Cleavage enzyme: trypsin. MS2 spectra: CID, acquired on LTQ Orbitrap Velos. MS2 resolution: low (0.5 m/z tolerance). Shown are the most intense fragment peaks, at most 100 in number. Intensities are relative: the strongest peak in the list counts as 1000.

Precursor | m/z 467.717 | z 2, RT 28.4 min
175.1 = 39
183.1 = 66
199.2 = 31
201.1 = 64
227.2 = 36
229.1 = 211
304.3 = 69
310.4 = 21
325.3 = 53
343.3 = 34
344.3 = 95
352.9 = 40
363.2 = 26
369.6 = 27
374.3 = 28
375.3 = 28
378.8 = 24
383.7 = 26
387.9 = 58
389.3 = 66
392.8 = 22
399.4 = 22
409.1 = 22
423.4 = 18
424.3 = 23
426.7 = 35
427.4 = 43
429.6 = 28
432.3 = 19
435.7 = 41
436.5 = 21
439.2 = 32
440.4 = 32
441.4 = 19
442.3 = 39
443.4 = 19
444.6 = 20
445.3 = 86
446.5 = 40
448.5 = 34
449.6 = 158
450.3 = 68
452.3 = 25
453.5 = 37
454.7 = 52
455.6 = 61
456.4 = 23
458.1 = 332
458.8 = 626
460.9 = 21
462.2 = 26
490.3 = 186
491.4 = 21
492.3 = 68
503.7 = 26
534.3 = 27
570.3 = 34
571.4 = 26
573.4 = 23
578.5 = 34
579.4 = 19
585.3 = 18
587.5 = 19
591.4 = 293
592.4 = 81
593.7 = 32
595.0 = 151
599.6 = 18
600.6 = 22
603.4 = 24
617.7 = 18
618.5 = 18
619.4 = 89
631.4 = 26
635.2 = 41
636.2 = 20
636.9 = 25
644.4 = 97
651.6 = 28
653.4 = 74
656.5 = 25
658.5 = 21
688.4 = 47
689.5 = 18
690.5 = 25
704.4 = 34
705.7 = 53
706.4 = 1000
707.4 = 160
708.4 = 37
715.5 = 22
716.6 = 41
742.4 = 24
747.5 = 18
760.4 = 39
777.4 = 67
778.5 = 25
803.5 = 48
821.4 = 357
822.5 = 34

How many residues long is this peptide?
Number of residues: 7.

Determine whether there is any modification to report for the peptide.
No modifications to list.

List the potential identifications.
{"IDDTWER": "99%"}

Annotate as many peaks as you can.
175.1 -> y1, 229.1 -> b2, 304.3 -> y2, 344.3 -> b3, 427.4 -> b4-H2O, 445.3 -> b4, 458.8 -> p-H2O++, 490.3 -> y3, 491.4 -> y3 iso1, 573.4 -> y4-H2O, 591.4 -> y4, 592.4 -> y4 iso1, 631.4 -> b5, 688.4 -> y5-H2O, 689.5 -> y5-H2O iso1, 706.4 -> y5, 707.4 -> y5 iso1, 742.4 -> b6-H2O, 760.4 -> b6, 821.4 -> y6, 822.5 -> y6 iso1

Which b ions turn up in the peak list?
b2, b3, b4, b5 and b6.

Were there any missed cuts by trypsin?
There are none.

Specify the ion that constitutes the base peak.
The identity of the m/z 706.4 peak is y5: the last 5 residues (DTWER), charge 1+.

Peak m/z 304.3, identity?
The annotation at m/z 304.3 is y2, which stands for the last 2 residues (ER), charge 1+.